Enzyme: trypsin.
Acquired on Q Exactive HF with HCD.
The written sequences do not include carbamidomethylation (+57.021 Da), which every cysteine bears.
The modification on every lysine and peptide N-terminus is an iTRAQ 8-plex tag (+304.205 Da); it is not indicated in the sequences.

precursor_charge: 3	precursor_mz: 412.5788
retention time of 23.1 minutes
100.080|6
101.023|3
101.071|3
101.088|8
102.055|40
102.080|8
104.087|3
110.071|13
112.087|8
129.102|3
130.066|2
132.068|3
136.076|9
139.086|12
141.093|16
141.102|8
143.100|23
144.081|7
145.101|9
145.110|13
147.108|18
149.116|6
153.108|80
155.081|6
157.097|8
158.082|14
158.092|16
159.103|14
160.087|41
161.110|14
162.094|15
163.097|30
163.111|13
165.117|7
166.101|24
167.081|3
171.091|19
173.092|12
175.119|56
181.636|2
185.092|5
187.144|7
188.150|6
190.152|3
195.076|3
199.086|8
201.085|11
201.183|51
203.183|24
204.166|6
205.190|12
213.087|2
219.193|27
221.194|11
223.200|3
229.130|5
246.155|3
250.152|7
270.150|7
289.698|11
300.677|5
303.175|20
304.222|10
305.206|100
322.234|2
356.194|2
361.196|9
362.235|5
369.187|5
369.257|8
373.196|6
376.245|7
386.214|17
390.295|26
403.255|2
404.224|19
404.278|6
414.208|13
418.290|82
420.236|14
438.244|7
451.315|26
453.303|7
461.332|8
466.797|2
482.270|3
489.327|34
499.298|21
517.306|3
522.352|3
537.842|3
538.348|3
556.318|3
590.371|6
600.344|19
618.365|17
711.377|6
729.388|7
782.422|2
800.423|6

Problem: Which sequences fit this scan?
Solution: IAETLTGAR
ID confidence: 0.99
Close rivals: none close

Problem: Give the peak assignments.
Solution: 102.06: immonium E, 112.09: immonium R-NH3, 158.09: y1-NH3, 175.12: y1, 229.13: y2-NH3, 246.16: y2, 250.15: y5-H2O 2+, 300.68: y6-H2O 2+, 303.18: y3, 386.21: y4-H2O, 390.30: a1, 404.22: y4, 418.29: b1, 461.33: a2, 489.33: b2, 499.30: y5-H2O, 517.31: y5, 590.37: a3, 600.34: y6-H2O, 618.37: b3, 729.39: y7-H2O, 800.42: y8-H2O

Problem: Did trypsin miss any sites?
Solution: None.

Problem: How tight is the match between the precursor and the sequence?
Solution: The calculated m/z is 412.5802, so the error is -3.4 ppm.

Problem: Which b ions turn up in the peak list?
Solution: b1, b2 and b3.